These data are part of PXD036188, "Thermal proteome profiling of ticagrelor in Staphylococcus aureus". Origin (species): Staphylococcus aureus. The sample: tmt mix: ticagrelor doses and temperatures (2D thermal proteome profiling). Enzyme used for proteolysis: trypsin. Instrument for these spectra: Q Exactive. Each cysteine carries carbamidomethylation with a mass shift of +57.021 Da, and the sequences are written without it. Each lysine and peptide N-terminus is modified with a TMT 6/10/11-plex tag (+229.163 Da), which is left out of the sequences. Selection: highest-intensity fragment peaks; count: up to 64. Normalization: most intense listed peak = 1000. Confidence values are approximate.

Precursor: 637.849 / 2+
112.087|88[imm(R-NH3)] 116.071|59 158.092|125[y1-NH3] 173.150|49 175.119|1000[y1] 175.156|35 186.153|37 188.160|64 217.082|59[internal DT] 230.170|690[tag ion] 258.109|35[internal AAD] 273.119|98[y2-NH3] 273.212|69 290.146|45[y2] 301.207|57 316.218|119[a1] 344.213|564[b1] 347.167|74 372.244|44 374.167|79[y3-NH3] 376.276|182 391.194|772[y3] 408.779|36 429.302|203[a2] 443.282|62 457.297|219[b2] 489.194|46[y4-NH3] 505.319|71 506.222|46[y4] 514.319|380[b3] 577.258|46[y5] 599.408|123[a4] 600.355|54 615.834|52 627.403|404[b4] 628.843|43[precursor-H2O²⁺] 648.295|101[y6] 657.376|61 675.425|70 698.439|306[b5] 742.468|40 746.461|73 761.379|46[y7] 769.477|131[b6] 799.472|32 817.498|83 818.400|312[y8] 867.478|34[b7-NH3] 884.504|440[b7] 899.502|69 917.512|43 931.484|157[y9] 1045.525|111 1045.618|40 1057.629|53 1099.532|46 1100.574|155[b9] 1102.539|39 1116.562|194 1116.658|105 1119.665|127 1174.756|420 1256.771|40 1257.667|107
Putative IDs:
1. NIGIAADTDR 99%
Monoisotopic mass: 1273.6829 Da | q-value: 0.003 | Measured neutral mass: 1273.683 Da